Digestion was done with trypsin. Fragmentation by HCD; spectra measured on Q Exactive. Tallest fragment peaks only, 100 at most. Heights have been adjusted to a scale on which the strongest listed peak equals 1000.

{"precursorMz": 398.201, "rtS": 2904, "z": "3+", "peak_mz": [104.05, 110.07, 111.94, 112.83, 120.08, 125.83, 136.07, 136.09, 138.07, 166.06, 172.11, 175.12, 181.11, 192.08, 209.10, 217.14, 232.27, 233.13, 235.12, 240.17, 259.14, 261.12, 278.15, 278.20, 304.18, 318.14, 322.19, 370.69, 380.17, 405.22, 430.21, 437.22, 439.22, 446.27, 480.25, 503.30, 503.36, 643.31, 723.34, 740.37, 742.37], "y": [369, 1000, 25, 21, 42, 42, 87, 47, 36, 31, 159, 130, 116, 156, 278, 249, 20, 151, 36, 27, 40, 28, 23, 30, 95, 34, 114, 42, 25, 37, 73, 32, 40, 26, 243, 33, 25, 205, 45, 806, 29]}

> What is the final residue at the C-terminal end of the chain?
Arginine (R)

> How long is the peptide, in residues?
10 residues in total.

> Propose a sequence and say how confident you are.
MLAHPYGFTR, 99%

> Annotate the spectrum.
110.07 [immonium H] | 740.37 [y6] | 104.05 [immonium M] | 209.10 [int AH] | 217.14 [a2] | 480.25 [y4] | 643.31 [y5] | 233.13 [int PY-CO] | 175.12 [y1] | 181.11 [int AH-CO] | 322.19 [int LAH] | 136.07 [immonium Y] | 430.21 [y7-H2O++] | 723.34 [y6-NH3] | 120.08 [immonium F] | 370.69 [y6++] | 439.22 [y7++] | 259.14 [y2-NH3] | 405.22 [y3-H2O] | 235.12 [int HP] | 318.14 [int PYG] | 261.12 [int PY]

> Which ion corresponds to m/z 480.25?
Ion: y4. m/z: 480.25. Corresponds to the last 4 residues (GFTR), charge 1+.

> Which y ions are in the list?
y1, y4, y5, y6 and y7.

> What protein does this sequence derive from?
Pancreatic alpha-amylase (AMY2A, P04746, Homo sapiens), residues 343 to 352; it is shared, with other genes numbering 2.

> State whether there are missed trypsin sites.
Missed cleavages: none.